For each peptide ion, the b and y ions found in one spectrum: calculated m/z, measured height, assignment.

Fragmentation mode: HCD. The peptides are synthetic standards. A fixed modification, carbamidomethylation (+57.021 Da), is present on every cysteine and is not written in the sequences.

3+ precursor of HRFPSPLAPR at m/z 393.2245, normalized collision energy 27
```
147.59|2 b(2)++;
175.12|14 y(1)+;
221.12|12 b(3)++;
269.65|10 b(4)++;
272.17|15 y(2)+;
277.18|51 y(5)++;
294.17|9 b(2)+;
313.16|67 b(5)++;
343.21|46 y(3)+;
361.69|13 b(6)++;
369.22|2 y(7)++;
418.23|10 b(7)++;
441.24|16 b(3)+;
453.75|7 b(8)++;
456.29|49 y(4)+;
520.80|16 y(9)++;
553.35|100 y(5)+;
625.32|19 b(5)+;
640.38|12 y(6)+;
737.43|3 y(7)+
```

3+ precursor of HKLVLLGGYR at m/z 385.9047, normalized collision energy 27
```
175.12|4 y(1)+;
226.62|1 y(4)++;
239.66|1 b(4)++;
266.16|4 b(2)+;
283.16|5 y(5)++;
296.20|9 b(5)++;
338.18|2 y(2)+;
352.74|2 b(6)++;
379.25|7 b(3)+;
395.20|9 y(3)+;
452.23|100 y(4)+;
478.31|8 b(4)+;
565.31|39 y(5)+;
591.40|19 b(5)+;
678.39|4 y(6)+
```

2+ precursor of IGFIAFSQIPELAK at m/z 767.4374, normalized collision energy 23
```
147.11|10 y(1)+;
171.11|3 b(2)+;
218.15|17 y(2)+;
318.18|57 b(3)+;
331.23|6 y(3)+;
431.27|29 b(4)+;
460.28|3 y(4)+;
502.30|38 b(5)+;
516.79|2 y(9)++;
552.31|1 y(10)++;
557.33|100 y(5)+;
608.85|11 y(11)++;
649.37|25 b(6)+;
670.41|25 y(6)+;
682.38|12 y(12)++;
710.90|3 y(13)++;
736.40|7 b(7)+;
798.47|18 y(7)+;
864.46|14 b(8)+;
885.50|56 y(8)+;
977.55|34 b(9)+;
1032.57|65 y(9)+;
1103.61|63 y(10)+;
1203.64|2 b(11)+;
1216.69|10 y(11)+;
1316.72|4 b(12)+;
1387.76|3 b(13)+;
1420.78|2 y(13)+
```

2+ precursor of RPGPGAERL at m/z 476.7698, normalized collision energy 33
```
132.10|10 y(1)+;
254.16|40 b(2)+;
288.20|27 y(2)+;
311.18|8 b(3)+;
321.68|12 y(6)++;
333.17|2 b(7)++;
398.72|30 y(8)++;
411.22|80 b(8)++;
465.26|8 b(5)+;
536.29|27 b(6)+;
545.30|5 y(5)+;
642.36|25 y(6)+;
665.34|58 b(7)+;
699.38|35 y(7)+;
796.43|100 y(8)+
```

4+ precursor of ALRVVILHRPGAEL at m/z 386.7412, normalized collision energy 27
```
132.10|54 y(1)+;
171.12|4 b(3)++;
185.13|4 b(2)+;
220.65|3 b(4)++;
270.19|8 b(5)++;
326.73|6 b(6)++;
341.23|11 b(3)+;
353.57|8 b(9)+++;
368.89|3 y(10)+++;
390.21|8 y(7)++;
404.93|28 b(11)+++;
428.61|61 b(12)+++;
440.30|15 b(4)+;
451.80|4 b(8)++;
453.95|5 y(12)+++;
471.62|100 b(13)+++;
491.64|8 y(13)+++;
503.30|4 y(9)++;
529.85|25 b(9)++;
539.37|52 b(5)+;
606.89|40 b(11)++;
642.41|93 b(12)++;
652.45|59 b(6)+;
765.53|18 b(7)+;
779.42|7 y(7)+
```

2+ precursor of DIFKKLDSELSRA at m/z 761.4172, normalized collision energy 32
```
229.12|41 b(2)+;
246.16|3 y(2)+;
333.19|7 y(3)+;
376.19|12 b(3)+;
446.27|13 y(4)+;
504.28|3 b(4)+;
509.78|18 y(9)++;
573.83|37 y(10)++;
575.31|6 y(5)+;
595.33|3 b(10)++;
632.38|16 b(5)+;
647.36|44 y(11)++;
662.35|51 y(6)+;
703.90|15 y(12)++;
716.89|6 b(12)++;
745.46|16 b(6)+;
777.37|49 y(7)+;
860.49|11 b(7)+;
890.46|100 y(8)+;
947.52|4 b(8)+;
1018.55|100 y(9)+;
1146.65|19 y(10)+;
1293.72|9 y(11)+
```

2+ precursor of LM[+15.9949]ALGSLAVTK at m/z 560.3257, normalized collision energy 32
```
147.11|10 y(1)+;
248.16|24 y(2)+;
261.13|42 b(2)+;
332.16|51 b(3)+;
347.23|12 y(3)+;
418.27|15 y(4)+;
445.25|1 b(4)+;
503.78|4 y(10)++;
531.35|6 y(5)+;
589.30|1 b(6)+;
618.38|9 y(6)+;
675.40|64 y(7)+;
788.49|37 y(8)+;
859.52|100 y(9)+;
1006.56|6 y(10)+
```

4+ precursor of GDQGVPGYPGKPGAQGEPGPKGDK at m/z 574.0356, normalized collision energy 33
```
147.11|4 y(1)+;
173.06|9 b(2)+;
262.14|1 y(2)+;
301.11|9 b(3)+;
319.16|10 y(3)+;
349.70|18 y(7)++;
358.14|24 b(4)+;
413.21|3 y(13)+++;
447.26|2 y(4)+;
457.20|12 b(5)+;
507.27|12 y(16)+++;
544.31|4 y(5)+;
561.62|4 y(17)+++;
570.79|5 y(12)++;
601.33|6 y(6)+;
612.98|52 y(19)+++;
619.31|27 y(13)++;
683.36|6 y(14)++;
698.38|41 y(7)+;
711.87|9 y(15)++;
760.40|100 y(16)++;
827.43|1 y(8)+;
841.93|11 y(17)++;
870.44|17 y(18)++;
884.45|8 y(9)+;
918.97|4 y(19)++;
1012.51|2 y(10)+;
1140.56|4 y(12)+;
1237.62|22 y(13)+
```

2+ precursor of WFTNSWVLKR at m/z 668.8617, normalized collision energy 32
```
175.12|22 y(1)+;
303.21|8 y(2)+;
334.15|18 b(2)+;
416.30|13 y(3)+;
435.20|6 b(3)+;
451.76|3 y(7)++;
502.29|16 y(8)++;
515.37|14 y(4)+;
575.82|16 y(9)++;
636.28|1 b(5)+;
701.45|18 y(5)+;
788.48|24 y(6)+;
902.52|33 y(7)+;
1003.57|100 y(8)+;
1150.64|26 y(9)+
```